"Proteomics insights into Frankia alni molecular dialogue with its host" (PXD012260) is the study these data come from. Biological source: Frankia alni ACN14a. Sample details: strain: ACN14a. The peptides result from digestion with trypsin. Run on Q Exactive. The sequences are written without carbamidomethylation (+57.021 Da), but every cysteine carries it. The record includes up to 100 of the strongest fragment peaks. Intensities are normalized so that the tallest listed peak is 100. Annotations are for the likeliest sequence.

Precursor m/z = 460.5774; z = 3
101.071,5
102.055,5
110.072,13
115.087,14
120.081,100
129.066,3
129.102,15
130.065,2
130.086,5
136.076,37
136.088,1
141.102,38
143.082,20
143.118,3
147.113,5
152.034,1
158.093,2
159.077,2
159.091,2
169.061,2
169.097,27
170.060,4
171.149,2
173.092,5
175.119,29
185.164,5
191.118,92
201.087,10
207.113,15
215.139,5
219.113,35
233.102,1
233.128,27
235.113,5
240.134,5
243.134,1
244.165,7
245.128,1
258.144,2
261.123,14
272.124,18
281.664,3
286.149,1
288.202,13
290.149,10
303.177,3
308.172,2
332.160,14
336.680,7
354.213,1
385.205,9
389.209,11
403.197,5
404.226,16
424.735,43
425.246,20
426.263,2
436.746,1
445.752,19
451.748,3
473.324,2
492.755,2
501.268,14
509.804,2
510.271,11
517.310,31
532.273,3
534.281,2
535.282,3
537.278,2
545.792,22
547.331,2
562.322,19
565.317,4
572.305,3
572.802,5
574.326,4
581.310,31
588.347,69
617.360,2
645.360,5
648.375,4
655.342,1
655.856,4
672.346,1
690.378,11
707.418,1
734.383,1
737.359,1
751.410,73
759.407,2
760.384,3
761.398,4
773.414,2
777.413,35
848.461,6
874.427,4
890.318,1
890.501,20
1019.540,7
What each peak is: 175.12 [y1+], 288.20 [y2+], 562.32 [y4+], 281.66 [y4++], 690.38 [y5+], 777.41 [y6+], 389.21 [y6++], 890.50 [y7+], 445.75 [y7++], 1019.54 [y8+], 510.27 [y8++], 545.79 [y9++], 581.31 [y10++], 219.11 [b2+], 290.15 [b3+], 158.09 [y1-NH3+], 759.41 [y6-H2O+], 760.38 [y6-NH3+], 436.75 [y7-H2O++], 501.27 [y8-H2O++], 537.28 [y9-NH3++], 572.31 [y10-H2O++], 572.80 [y10-NH3++], 191.12 [a2+], 115.09 [int AA-CO], 143.08 [int AA], 173.09 [int AE-CO], 201.09 [int AE], 215.14 [int EL-CO], 243.13 [int EL], 272.12 [int AAE], 101.07 [immonium Q], 102.06 [immonium E], 110.07 [immonium H], 120.08 [immonium F]
Peptide: AFAAELSQHHIR (99%)
Elemental formula: C61H94N20O17
Calculated monoisotopic mass: 1378.7106 Da
Mass error: -0.2 ppm
Intensity explained: 50%
Bond coverage: 9 of 11
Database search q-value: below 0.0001
Protein match: Carveol dehydrogenase ((+)-trans-carveol dehydrogenase) (CDH), NAD(P)-binding domain (FRAAL3338, Q0RKH6)
Location: 170-181
Taxon: Frankia alni
Precursor neutral mass: 1378.710 Da
Stretches of unproven order: A1-F2